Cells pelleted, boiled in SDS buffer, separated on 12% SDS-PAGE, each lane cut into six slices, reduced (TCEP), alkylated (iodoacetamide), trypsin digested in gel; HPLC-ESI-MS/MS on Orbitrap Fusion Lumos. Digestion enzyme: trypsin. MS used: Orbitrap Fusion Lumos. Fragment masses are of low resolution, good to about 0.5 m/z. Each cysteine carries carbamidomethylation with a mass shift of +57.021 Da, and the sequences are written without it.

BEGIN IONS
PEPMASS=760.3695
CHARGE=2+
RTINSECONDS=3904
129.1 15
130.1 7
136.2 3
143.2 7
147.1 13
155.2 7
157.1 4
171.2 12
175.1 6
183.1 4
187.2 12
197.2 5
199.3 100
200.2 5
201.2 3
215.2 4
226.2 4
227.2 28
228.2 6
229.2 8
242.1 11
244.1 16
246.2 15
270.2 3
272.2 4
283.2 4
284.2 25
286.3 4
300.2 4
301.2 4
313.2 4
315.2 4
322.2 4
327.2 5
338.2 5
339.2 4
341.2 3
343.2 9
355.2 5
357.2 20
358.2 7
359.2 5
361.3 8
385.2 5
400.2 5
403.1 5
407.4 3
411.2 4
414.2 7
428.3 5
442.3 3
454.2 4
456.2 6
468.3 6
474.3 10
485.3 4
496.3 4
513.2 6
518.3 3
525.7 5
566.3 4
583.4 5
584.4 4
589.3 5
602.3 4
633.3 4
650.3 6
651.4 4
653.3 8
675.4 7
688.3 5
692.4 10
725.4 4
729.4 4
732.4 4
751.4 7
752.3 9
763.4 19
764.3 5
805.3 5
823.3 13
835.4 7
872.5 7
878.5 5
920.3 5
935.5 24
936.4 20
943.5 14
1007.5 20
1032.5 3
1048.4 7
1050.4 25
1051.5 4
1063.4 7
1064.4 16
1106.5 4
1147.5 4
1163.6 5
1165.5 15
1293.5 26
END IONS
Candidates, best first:
- GALDVGATAIN(+0.98)EEMK (confidence 0.70)
Observed mass: 1518.724 Da
Fragment ions: b(2) = 129.1, y(1) = 147.1, b(3) = 242.1, b(4) = 357.2, b(4) isotope = 358.2, a(5) = 428.3, b(5) = 456.2, a(6) = 485.3, b(6) = 513.2, y(4)-18 = 518.3, b(7)-18 = 566.3, b(7) = 584.4, y(5)-18 = 633.3, y(6) = 764.3, y(7) = 835.4, y(8) = 936.4, y(9) = 1007.5, y(10) = 1064.4, y(11) = 1163.6